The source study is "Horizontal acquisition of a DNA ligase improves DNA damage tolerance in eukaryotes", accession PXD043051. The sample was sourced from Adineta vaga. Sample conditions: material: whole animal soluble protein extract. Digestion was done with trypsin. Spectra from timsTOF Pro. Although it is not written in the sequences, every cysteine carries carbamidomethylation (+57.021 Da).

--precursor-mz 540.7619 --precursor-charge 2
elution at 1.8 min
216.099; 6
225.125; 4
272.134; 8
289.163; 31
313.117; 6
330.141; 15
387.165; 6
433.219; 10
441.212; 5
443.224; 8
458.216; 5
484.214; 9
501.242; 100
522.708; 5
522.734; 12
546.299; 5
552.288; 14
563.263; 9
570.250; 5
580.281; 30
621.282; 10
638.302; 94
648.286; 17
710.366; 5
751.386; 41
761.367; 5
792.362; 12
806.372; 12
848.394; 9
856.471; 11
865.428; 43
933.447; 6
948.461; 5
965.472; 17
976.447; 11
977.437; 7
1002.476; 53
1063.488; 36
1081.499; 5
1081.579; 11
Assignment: NTNIHPDNR (very strong, 99%)
PTMs: none
Precursor mass error: -1.5 ppm
Explained intensity: 66%
Backbone bonds with an ion: 5 of 8
Neutral mass: 1079.509 Da
Peak labels:
- b2, 216.099
- y2-NH3, 272.134
- y2, 289.163
- b3-NH3, 313.117
- b3, 330.141
- y3-NH3, 387.165
- y7(2+), 433.219
- b4, 443.224
- y4-NH3, 484.214
- y4, 501.242
- a5, 552.288
- b5-NH3, 563.263
- b5, 580.281
- y5-NH3, 621.282
- y5, 638.302
- y6, 751.386
- b7, 792.362
- y7-NH3, 848.394
- y7, 865.428
- y8-H2O, 948.461